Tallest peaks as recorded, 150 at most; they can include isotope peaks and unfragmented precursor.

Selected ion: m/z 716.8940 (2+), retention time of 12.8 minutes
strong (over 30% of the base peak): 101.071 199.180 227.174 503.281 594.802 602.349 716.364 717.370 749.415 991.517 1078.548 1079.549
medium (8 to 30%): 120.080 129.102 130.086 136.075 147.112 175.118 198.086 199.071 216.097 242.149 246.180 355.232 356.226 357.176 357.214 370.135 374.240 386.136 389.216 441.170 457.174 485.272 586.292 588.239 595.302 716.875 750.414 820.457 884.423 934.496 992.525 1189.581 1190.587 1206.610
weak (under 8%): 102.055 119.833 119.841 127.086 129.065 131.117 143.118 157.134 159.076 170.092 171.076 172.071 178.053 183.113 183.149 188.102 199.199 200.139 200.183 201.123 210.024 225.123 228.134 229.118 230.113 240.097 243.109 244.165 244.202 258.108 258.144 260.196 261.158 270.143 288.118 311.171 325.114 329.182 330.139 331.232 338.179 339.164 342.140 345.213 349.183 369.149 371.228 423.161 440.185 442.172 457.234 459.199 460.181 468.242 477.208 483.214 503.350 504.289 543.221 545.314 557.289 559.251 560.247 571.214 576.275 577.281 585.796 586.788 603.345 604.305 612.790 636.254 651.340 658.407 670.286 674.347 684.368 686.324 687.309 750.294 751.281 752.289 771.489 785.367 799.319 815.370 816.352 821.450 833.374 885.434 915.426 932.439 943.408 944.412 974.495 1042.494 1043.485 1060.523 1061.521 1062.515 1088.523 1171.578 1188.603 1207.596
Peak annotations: y1 +K = 147.112, y2 +V = 246.180, y3 +Q = 374.240, y4 +E = 503.281, y5 +V = 602.349, y6 +F = 749.415, y7 +A = 820.457, y8 +N = 934.496, y9 +G = 991.517, y10 +S = 1078.548, y11 +Q = 1206.610, b2 +LL = 227.174, b3 +Q = 355.232, b7 = 684.368, y1-H2O = 129.102, y1-NH3 = 130.086, y3-H2O = 356.226, y3-NH3 = 357.214, y4-H2O = 485.272, y9-NH3 = 974.495, y11-H2O = 1188.603, y11-NH3 = 1189.581, y11-H2O^2 = 594.802, y12-H2O^2 = 651.340, a2 = 199.180, int. GN = 172.071, int. QS-CO = 188.102, int. QS-H2O = 198.086, int. QV-CO = 200.139, int. VE-CO = 201.123, int. QS = 216.097, int. QV = 228.134, int. VE = 229.118, int. EQ-CO = 230.113, int. EQ-H2O = 240.097, int. LQ = 242.149, int. GNA = 243.109, int. EQ = 258.108, int. LQS-H2O = 311.171, int. LQS = 329.182, int. SGNA = 330.139, int. VEQ-H2O = 339.164, int. VEQ = 357.176, Imm-Q = 101.071, Imm-E = 102.055, Imm-F = 120.080, a2+i = 200.183, y4+i = 504.289, y11-H2O^2+i = 595.302, y6+i = 750.414, y9+i = 992.525, y10+i = 1079.549, y11-NH3+i = 1190.587
Best hit: LLQSGNAFVEQVK
Reliability: confident
Elemental formula: C64H105N17O20
Monoisotopic mass: 1431.7722 Da
Matched intensity: 62%
Order not fixed by the main ion series: none

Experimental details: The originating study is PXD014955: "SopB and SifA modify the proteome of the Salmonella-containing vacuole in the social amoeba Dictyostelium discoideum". Species listed for the study: Dictyostelium discoideum and Salmonella enterica subsp. enterica serovar Typhimurium str. 14028S. Experimental condition: fraction: gel slice 4. Peptides were generated by digestion with trypsin. Mass spectrometer Q Exactive, fragmentation HCD.